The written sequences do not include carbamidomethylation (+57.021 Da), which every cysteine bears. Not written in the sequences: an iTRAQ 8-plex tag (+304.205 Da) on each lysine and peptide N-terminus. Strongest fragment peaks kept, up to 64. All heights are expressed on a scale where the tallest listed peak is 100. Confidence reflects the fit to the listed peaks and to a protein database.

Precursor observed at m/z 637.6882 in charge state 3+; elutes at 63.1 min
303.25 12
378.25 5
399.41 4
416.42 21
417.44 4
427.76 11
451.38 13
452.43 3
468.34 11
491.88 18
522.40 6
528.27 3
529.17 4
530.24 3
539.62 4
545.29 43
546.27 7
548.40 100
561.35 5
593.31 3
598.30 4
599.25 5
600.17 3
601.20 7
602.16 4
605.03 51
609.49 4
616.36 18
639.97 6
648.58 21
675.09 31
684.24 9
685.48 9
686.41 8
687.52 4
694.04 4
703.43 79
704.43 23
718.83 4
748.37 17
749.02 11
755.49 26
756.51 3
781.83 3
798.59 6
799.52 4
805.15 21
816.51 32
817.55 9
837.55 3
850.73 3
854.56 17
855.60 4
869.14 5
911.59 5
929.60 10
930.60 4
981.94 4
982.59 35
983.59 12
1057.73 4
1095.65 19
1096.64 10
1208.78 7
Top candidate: YSEAVQLLSAELQR (99%)
Modified residues: only the fixed ones; Error: +0.6 ppm; Matched intensity: 83%; Bonds covered: 11 of 13; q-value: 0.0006; Measured neutral mass: 1910.043 Da
Fragment ions: 548.40 (b7++), 703.43 (y6), 605.03 (b8++), 545.29 (y4), 982.59 (b6), 816.51 (y7), 675.09 (b10-H2O++), 755.49 (b4), 704.43 (y6 isotope), 416.42 (y3), 805.15 (b12++), 648.58 (b9++), 1095.65 (b7), 616.36 (y5), 491.88 (b6++), 748.37 (b11++), 854.56 (b5), 983.59 (b6 isotope), 303.25 (y2), 468.34 (b1), 427.76 (b5++), 1096.64 (b7 isotope), 929.60 (y8), 817.55 (y7 isotope), 684.24 (b10++ or b3), 546.27 (y4 isotope), 1208.78 (b8), 869.14 (b13++), 911.59 (y8-H2O), 855.60 (b5 isotope), 930.60 (y8 isotope), 598.30 (y5-H2O), 417.44 (y3 isotope), 1057.73 (y9), 756.51 (b4 isotope)

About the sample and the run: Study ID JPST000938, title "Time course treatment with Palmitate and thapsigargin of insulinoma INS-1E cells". The sample material stems from Rattus rattus. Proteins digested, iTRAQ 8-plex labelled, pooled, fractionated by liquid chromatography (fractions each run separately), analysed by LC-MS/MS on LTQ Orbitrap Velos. enzyme=trypsin. Fragmentation was carried out by CID, with LTQ Orbitrap Velos as the instrument. Expect fragment mass errors of up to 0.5 m/z.